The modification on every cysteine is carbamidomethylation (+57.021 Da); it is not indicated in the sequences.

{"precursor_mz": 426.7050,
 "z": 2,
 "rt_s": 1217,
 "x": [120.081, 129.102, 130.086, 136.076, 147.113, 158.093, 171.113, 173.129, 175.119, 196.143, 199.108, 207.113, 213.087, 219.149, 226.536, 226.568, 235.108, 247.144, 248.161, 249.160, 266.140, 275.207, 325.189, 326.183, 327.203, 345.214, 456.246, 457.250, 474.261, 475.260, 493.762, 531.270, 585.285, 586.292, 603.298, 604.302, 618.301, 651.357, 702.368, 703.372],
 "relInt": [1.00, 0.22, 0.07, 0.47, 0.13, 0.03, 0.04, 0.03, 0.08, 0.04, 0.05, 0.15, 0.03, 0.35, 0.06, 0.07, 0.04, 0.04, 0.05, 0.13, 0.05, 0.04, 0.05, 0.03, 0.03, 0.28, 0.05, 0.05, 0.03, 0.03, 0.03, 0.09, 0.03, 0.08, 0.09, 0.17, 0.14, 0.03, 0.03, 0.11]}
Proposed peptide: AYSPCVR (30%); else none of these (70%)
Matched peaks: 136.076 is imm(Y), 158.093 is y(1)-17, 175.119 is y(1), 207.113 is a(2), 235.108 is b(2), 266.140 is y(4)(2+), 531.270 is y(4), 618.301 is y(5)

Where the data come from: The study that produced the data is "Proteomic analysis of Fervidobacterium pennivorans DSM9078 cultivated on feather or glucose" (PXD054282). The material is from Fervidobacterium pennivorans DSM 9078. Sample conditions: strain: DSM 9078; genome: CP003260. The digestion used trypsin. Instrument of acquisition: Orbitrap Exploris 480.